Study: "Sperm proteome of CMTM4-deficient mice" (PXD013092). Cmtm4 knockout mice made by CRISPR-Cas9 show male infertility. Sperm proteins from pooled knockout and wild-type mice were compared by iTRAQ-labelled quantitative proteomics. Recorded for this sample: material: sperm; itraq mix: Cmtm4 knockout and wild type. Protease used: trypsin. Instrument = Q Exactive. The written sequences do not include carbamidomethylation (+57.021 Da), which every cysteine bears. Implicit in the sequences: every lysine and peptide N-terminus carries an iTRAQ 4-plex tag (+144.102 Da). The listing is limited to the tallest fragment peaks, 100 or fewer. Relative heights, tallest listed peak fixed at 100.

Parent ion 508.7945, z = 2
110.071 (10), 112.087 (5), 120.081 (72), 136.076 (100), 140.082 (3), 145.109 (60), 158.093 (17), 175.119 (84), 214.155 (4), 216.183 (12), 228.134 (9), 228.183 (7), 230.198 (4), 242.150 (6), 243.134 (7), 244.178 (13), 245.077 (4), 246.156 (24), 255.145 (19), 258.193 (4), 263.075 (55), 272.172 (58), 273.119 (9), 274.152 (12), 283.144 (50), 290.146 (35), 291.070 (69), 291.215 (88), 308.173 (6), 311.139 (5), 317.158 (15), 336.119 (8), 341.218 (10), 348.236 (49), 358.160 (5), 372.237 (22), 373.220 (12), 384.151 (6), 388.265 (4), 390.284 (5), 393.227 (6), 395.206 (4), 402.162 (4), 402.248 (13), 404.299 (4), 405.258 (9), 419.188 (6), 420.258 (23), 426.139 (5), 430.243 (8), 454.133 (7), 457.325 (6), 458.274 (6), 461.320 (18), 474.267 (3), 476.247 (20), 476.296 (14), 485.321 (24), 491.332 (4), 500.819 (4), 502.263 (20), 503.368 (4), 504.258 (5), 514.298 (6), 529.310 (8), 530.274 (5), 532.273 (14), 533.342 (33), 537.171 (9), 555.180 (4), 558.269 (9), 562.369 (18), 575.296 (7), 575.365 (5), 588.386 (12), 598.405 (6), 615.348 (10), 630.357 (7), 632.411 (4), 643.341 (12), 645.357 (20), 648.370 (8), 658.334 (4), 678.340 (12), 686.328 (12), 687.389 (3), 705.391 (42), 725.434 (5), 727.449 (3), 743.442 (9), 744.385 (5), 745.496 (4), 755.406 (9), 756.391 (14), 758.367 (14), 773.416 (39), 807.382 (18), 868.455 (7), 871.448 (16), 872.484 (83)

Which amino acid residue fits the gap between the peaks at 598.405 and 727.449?
The distance between the peaks is 129.044, which fits the residue mass of glutamate (E), 129.043.

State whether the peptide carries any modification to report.
None to report.

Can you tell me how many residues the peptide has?
Residues: 7.

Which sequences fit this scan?
VQLIEDR (confident, 98%)

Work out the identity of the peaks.
175.119 (y1); 290.146 (y2); 419.188 (y3); 532.273 (y4); 645.357 (y5); 773.416 (y6); 244.178 (b1); 372.237 (b2); 485.321 (b3); 598.405 (b4); 727.449 (b5); 158.093 (y1-NH3); 273.119 (y2-NH3); 402.162 (y3-NH3); 755.406 (y6-H2O); 756.391 (y6-NH3); 216.183 (a1); 457.325 (a3); 112.087 (immonium R-NH3); 145.109 (intact tag)

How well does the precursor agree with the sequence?
Theoretical m/z = 508.7965, thus error = -3.9 ppm.

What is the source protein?
Spectrin beta chain, erythrocytic (Sptb, P15508), residues 1241 to 1247 (other genes whose proteins hold it: 1).

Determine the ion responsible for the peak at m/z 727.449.
m/z 727.449 is labelled b5, which refers to the first 5 residues (VQLIE), charge 1+.